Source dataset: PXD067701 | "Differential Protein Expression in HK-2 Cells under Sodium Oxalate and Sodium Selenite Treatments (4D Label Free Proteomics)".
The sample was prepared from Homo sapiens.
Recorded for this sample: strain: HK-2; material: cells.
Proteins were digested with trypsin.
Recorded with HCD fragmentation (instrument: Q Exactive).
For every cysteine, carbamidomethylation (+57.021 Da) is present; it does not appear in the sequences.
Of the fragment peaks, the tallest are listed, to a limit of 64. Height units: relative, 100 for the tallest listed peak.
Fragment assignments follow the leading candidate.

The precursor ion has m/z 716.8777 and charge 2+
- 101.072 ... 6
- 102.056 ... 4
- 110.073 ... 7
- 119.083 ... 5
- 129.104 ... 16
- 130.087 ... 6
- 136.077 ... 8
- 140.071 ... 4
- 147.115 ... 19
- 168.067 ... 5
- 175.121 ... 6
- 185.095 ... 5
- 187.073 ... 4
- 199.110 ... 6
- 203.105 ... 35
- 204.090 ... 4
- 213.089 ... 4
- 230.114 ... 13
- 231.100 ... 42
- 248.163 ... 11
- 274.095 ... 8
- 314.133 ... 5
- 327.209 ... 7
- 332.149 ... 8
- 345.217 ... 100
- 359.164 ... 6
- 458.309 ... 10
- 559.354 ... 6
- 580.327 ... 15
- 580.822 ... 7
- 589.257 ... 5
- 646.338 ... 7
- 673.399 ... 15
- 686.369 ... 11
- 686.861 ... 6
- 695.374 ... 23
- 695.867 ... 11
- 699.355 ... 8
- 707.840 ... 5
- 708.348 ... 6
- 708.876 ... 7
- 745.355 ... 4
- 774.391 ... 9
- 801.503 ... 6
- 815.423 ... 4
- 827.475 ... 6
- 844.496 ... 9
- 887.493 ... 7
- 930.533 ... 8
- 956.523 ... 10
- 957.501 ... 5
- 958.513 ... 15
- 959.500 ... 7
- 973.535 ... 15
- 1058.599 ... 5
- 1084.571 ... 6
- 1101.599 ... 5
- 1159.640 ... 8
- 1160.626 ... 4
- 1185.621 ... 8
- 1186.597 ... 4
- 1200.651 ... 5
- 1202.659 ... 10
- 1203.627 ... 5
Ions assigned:
y3: 345.22
b2: 231.10
a2: 203.11
y1: 147.12
y1-H2O: 129.10
y6: 673.40
y8: 973.54
y2: 248.16
y8-NH3: 956.52
y10: 1202.66
y4: 458.31
y7: 844.50
y10-NH3: 1185.62
b3: 332.15
y3-H2O: 327.21
y5: 559.35
imm. Q: 101.07
PT internal: 199.11
y7-NH3: 827.48
y9-NH3: 1084.57
y1-NH3: 130.09
y9: 1101.60
b3-H2O: 314.13
b5: 589.26
b2-H2O: 213.09
imm. E: 102.06
Possible identities:
- TETQEK[Carbamyl]NTLPTK | probable
Chemical formula: C59H101N17O24; Monoisotopic mass: 1431.7205 Da; Precursor error: +14.2 ppm; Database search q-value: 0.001; Species: Homo sapiens; Neutral mass: 1431.741 Da